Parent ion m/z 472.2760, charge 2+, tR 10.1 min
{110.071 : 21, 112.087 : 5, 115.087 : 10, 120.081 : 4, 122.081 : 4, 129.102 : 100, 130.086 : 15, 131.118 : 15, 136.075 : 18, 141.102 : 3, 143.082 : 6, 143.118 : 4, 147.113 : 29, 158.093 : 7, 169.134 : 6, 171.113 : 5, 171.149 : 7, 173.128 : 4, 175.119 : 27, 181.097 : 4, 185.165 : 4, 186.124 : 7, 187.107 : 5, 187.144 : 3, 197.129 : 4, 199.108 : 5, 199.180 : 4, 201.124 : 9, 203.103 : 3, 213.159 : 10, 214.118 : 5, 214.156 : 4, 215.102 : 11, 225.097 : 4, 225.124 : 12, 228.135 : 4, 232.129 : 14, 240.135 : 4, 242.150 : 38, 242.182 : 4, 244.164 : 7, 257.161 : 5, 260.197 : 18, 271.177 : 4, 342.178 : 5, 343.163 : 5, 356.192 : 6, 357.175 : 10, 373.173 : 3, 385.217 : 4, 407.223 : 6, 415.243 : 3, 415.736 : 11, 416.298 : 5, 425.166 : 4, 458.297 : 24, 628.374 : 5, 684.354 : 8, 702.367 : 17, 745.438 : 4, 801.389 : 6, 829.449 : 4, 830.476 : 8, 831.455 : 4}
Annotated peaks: y1-18 (129.102) | y1-17 (130.086) | y1 (147.113) | y2 (260.197) | internal KED (373.173) | y7-17(2+) (407.223) | y7(2+) (415.736) | y4 (458.297) | b6 (684.354) | y6 (702.367)
Leading candidate: IKEDPTIK
Match probability: 0.95
Formula: C42H74N10O14
Calculated mass: 942.5386 Da
Precursor mass error: -1.2 ppm
Matched intensity: 37%
Bond coverage: 5 of 7

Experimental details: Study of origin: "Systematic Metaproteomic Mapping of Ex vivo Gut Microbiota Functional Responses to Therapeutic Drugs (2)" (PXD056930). Conditions of this sample: organism: human gut metagenome; material: feces (ex vivo cultured gut microbiota). Protease for the digest: trypsin. Run on Orbitrap Exploris 480, fragmented with HCD.